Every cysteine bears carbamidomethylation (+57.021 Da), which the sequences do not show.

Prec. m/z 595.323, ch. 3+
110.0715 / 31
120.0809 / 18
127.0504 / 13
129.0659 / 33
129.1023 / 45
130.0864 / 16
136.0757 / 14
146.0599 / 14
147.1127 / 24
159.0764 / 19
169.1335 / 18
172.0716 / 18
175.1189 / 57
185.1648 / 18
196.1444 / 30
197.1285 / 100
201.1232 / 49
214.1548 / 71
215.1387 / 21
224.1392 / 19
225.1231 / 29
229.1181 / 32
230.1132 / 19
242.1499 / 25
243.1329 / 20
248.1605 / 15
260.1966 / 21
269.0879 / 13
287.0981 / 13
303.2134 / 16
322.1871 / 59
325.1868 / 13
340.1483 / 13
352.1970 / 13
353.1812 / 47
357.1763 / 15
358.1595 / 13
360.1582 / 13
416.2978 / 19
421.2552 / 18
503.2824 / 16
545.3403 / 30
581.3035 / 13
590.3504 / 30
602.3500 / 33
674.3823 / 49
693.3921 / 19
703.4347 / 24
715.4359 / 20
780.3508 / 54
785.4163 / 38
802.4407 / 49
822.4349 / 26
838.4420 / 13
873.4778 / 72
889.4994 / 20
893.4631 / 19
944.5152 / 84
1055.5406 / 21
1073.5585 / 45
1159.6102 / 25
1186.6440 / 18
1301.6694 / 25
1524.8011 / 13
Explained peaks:
  175.1189 y1+
  303.2134 y2+
  416.2978 y3+
  545.3403 y4+
  674.3823 y5+
  802.4407 y6+
  873.4778 y7+
  944.5152 y8+
  1073.5585 y9+
  1186.6440 y10+
  1301.6694 y11+
  242.1499 b2+
  785.4163 y6-NH3+
  1055.5406 y9-H2O+
  1524.8011 y13-H2O+
  224.1392 b2-H2O+
  225.1231 b2-NH3+
  352.1970 b3-H2O+
  353.1812 b3-NH3+
  693.3921 b6-H2O+
  822.4349 b7-H2O+
  214.1548 a2+
  201.1232 internal-LD-CO
  215.1387 internal-LE-CO
  229.1181 internal-LD
  243.1329 internal-LE
  340.1483 internal-DLE-H2O
  357.1763 internal-QLD
  358.1595 internal-DLE
Assignment: QIQLDLEAAQEEIKR (confidence 0.99)
Explained intensity: 52%
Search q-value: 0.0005
Neutral mass: 1782.947 Da
Order not fixed by the main ion series: Q1-I2, Q3-L4

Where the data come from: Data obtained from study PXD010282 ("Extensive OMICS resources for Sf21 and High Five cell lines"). Organisms in this study: Spodoptera frugiperda and Trichoplusia ni. Sample details: strain: Sf21; material: cells; extract: tryptic peptides, high pH reversed-phase prefractionated; method: MaxQuant Andromeda peak list, HCD FTMS. Digest: trypsin. Fragment m/z values are singly charged equivalents where a charge could be assigned, and as recorded otherwise.